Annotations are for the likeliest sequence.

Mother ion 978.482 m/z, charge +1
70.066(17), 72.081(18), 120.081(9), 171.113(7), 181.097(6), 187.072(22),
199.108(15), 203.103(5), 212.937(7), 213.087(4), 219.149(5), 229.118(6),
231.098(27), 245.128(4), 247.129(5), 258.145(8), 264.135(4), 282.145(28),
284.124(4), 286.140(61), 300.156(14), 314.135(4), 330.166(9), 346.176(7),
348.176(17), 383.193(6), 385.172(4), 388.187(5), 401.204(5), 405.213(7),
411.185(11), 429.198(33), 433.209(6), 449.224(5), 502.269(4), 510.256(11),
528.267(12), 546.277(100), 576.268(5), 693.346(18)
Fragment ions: {"y2+ +EV": 247.129, "y3+ +T": 348.176, "y4+ +T": 449.224, "y5+ +P": 546.277, "y6+ +F": 693.346, "b2+ +GE": 187.072, "b3+ +V": 286.140, "b4+ +F": 433.209, "y2-H2O+": 229.118, "y3-H2O+": 330.166, "y5-H2O+": 528.267, "a3+": 258.145, "a4+": 405.213, "int. PT-CO": 171.113, "int. PT-H2O": 181.097, "int. PT": 199.108, "int. TT": 203.103, "int. TE-H2O": 213.087, "int. TE": 231.098, "int. FP": 245.128, "int. PTT-H2O": 282.145, "int. PTT": 300.156, "int. FPT": 346.176, "int. PTTE": 429.198, "Imm-P": 70.066, "Imm-V": 72.081, "Imm-F": 120.081}
Proposed peptides:
* GEVFPTTEV, probability 99%
Formula: C44H67N9O16
Calculated mass: 977.4706 Da
Bonds covered: 6 of 8
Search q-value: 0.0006
Protein match: NBAS subunit of NRZ tethering complex (NBAS, A2RRP1)
Organism: Homo sapiens
Neutral mass: 977.475 Da

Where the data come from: Sample: Homo sapiens. The study examines how knocking out single genes of the HLA class I antigen processing and presentation machinery (B2M, TAP1, TAP2, TAPBP, IRF2, PDIA3, ERAP1, GANAB, SPPL3, CANX, CALR) in isogenic HAP1 cells changes the presented immunopeptidome compared with wild type cells. Three biological replicates per clone were immunoprecipitated for HLA-I peptides and measured by DDA and DIA, alongside shotgun proteomics. Experimental condition: strain: HAP1; material: cultured cells; extract: HLA class I immunopeptides (W6/32 immunoprecipitation). The peptides were not produced by a protease digestion step. Peptides were fragmented with HCD and the spectra were recorded on Q Exactive HF.